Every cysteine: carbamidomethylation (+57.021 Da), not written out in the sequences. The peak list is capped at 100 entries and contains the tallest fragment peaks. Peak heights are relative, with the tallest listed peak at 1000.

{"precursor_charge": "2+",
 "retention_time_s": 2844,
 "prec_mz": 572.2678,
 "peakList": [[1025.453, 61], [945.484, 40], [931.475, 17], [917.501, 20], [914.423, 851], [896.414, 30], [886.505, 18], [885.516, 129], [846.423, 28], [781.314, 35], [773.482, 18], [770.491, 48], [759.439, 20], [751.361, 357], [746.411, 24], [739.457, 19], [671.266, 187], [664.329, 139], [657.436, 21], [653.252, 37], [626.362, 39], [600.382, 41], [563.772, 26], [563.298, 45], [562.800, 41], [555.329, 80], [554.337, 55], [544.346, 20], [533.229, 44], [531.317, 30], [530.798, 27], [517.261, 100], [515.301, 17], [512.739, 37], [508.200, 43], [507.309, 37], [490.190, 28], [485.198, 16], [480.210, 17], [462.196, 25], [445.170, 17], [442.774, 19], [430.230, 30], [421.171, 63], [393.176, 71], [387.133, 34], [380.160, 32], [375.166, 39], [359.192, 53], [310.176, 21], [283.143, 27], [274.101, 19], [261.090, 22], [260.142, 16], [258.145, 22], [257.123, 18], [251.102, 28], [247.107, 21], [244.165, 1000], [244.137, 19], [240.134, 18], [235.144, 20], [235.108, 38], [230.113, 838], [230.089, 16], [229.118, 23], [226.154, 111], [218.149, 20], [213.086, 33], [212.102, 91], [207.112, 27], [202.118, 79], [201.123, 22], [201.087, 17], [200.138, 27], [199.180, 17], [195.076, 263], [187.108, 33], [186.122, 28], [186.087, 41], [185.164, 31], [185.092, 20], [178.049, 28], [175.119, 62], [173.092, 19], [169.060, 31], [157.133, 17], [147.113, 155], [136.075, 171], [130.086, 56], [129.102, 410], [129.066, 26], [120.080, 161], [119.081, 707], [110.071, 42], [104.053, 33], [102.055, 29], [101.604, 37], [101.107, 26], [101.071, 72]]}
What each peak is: 244.17: y2+; 914.42: y8+; 230.11: b2+; 129.10: y1-H2O+; 751.36: y7+; 136.08: imm(Y); 120.08: imm(F); 147.11: y1+; 664.33: y6+; 226.15: y2-H2O+; 517.26: y5+; 212.10: b2-H2O+; 202.12: a2+; 101.07: imm(Q); 393.18: b3+; 421.17: int FSAD; 1025.45: y9-NH3+; 130.09: y1-NH3+; 359.19: y3+; 375.17: b3-H2O+; 235.11: int SF; 512.74: y9-H2O++; 213.09: b2-NH3+; 430.23: y4+; 896.41: y8-H2O+; 251.10: int YS; 207.11: int SF-CO; 101.11: imm(K); 462.20: b4-H2O+; 274.10: int SAD; 480.21: b4+
Candidates, best first:
1. TQYSFSADPK	very strong, 99%
PTMs: none
Precursor error: -2.9 ppm
Explained intensity: 62%
Bond coverage: 8 of 9
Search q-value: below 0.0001
Neutral mass: 1142.521 Da

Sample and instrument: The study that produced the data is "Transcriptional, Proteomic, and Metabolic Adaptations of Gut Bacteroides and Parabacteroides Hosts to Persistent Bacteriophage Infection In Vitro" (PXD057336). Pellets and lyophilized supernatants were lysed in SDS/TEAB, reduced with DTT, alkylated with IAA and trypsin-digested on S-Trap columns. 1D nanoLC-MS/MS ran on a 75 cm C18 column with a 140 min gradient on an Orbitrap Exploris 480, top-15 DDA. Digestion of the proteins employed trypsin. Mass spectrometer: Orbitrap Exploris 480. Fragmentation method: HCD.